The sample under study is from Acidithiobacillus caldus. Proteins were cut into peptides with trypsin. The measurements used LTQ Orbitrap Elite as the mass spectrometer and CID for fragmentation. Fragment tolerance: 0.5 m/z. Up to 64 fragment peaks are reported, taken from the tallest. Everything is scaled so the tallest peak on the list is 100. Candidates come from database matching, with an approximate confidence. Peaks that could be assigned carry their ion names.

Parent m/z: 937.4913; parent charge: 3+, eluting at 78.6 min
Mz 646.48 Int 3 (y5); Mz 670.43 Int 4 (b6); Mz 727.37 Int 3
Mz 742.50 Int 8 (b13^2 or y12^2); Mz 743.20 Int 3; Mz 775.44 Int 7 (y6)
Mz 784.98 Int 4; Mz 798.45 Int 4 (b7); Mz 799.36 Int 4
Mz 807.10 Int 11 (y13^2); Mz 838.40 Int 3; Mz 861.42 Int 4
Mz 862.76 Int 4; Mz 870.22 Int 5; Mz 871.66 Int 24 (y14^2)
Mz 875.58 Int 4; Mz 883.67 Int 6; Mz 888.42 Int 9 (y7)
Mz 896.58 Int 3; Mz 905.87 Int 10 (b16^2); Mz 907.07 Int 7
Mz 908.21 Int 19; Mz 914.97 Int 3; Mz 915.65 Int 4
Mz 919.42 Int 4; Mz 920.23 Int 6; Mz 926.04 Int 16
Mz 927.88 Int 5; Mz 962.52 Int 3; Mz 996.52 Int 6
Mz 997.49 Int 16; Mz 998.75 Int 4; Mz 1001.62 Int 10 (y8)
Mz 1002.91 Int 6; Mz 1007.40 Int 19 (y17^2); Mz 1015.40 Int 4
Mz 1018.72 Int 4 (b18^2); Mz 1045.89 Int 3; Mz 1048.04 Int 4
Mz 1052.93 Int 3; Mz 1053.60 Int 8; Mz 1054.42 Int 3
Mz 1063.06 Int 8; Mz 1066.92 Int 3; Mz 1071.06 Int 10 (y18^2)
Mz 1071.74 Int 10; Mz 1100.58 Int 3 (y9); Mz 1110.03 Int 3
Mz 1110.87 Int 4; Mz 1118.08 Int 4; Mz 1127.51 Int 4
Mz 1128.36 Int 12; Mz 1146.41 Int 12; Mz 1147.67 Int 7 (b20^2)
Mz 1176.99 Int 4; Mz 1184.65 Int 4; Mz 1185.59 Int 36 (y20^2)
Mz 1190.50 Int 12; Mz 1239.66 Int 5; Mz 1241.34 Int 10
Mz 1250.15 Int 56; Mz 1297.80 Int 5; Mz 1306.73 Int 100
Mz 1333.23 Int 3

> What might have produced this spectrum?
AQLEDLQEAAEERINVLLEEIQEK
Estimated probability: 0.99